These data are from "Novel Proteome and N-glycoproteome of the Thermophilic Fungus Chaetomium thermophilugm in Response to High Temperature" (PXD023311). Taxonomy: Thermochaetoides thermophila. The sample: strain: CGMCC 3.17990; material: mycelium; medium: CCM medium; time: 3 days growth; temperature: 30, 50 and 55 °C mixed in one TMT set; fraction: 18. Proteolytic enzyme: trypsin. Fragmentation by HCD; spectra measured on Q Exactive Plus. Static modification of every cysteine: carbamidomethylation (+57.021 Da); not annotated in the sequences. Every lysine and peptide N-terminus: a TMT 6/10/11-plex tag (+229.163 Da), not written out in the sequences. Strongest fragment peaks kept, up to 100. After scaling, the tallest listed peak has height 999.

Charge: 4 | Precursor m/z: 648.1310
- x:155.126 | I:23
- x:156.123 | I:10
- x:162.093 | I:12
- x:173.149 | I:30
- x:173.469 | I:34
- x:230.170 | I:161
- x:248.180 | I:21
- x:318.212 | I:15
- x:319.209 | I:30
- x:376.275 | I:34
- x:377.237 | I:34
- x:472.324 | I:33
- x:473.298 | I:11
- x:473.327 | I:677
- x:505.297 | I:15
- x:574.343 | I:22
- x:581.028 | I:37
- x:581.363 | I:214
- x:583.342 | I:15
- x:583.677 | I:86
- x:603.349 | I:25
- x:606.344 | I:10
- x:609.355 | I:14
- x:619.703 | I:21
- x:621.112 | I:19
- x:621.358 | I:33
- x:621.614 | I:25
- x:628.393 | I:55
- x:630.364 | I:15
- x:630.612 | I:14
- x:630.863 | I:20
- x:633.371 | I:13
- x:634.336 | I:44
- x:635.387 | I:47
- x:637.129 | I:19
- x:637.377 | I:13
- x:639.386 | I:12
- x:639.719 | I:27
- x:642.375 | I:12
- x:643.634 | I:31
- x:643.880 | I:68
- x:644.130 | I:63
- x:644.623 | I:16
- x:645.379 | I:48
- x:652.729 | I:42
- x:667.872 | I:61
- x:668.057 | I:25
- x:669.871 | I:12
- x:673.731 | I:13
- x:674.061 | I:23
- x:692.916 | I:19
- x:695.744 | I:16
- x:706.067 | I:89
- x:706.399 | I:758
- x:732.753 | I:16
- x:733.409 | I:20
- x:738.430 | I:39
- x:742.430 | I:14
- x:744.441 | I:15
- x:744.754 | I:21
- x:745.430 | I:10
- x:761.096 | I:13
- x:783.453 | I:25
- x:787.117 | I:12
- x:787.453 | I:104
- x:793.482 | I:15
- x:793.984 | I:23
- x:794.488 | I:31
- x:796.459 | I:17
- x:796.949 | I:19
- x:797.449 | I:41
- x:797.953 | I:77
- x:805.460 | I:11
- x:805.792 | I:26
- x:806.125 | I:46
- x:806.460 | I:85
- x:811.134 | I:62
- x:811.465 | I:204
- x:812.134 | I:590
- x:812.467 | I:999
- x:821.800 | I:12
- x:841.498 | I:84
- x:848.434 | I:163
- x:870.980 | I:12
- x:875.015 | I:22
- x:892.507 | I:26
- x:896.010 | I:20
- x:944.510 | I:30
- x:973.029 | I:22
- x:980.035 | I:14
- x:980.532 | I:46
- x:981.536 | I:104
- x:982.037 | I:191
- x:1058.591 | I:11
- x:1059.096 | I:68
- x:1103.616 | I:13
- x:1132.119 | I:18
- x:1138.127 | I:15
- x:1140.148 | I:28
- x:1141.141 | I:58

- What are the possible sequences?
  * FQEVDKEGKPVGDPK [99%]

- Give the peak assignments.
  230.17: tag ion | 376.28: y1 | 377.24: b1 | 473.33: y2 | 505.30: b2 | 581.36: y10+++ | 583.68: b9+++ | 603.35: b6++ | 606.34: a3 | 619.70: y11+++ | 628.39: y8++ | 634.34: b3 | 643.63: prec-H2O++++ | 643.88: prec-NH3++++ | 644.13: prec-NH3++++ M+1 | 645.38: y4 | 652.73: y12+++ | 667.87: b7++ | 668.06: b12+++ | 692.92: y9++ | 695.74: y13+++ | 706.40: b13+++ | 733.41: b4 | 738.43: y14+++ | 744.44: y5 | 841.50: y6 | 848.43: b5 | 875.02: b9++ | 1059.10: b13++

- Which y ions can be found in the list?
  y1, y2, y4, y5, y6, y8, y9, y10, y11, y12, y13 and y14.

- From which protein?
  acetyl-CoA C-acyltransferase (CTHT_0045020, G0S994, Chaetomium thermophilum), residues 216 to 230.

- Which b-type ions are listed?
  b1, b2, b3, b4, b5, b6, b7, b9, b12 and b13.